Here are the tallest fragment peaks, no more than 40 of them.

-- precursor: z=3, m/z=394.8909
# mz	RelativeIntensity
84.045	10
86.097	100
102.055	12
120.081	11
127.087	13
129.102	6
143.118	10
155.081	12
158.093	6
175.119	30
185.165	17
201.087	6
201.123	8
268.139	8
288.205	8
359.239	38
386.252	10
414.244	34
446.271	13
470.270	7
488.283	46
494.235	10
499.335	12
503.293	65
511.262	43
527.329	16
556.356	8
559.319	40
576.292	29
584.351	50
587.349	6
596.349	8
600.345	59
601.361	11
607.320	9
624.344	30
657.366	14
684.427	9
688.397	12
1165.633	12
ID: QRPELAEAIR
Estimated confidence: 99%
Modified residues: none
Formula: C50H87N17O16
Calculated mass: 1181.6517 Da
Intensity explained: 48%
Bond coverage: 6 of 9
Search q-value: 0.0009
Ion assignments: 175.119: y1; 288.205: y2; 359.239: y3; 488.283: y4; 559.319: y5; 511.262: b4; 624.344: b5; 158.093: y1-NH3; 470.270: y4-H2O; 268.139: b2-NH3; 494.235: b4-NH3; 607.320: b5-NH3; 596.349: a5; 201.087: internal-AE; 84.045: imm E-H2O; 86.097: imm L/I; 102.055: imm E

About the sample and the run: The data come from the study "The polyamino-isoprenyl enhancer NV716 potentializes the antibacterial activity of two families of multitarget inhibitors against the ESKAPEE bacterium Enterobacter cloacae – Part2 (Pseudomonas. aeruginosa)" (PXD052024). Sample organism: Pseudomonas aeruginosa BWHPSA046. Target proteins of the cyclophostin/cyclipostin analog inhibitor probe CyC32yne were captured from a total lysate of Pseudomonas aeruginosa PAO1 by click-chemistry activity-based protein profiling. Probe-treated lysate was compared with a DMSO control lysate by label-free proteomics. Sample details: strain: PAO1; material: total cell lysate; extract: streptavidin enrichment of desthiobiotin-clicked proteins. The protease used was trypsin. The data come from Q Exactive Plus. The peak lists were processed by MaxQuant, which moves fragments of known charge to their 1+ m/z.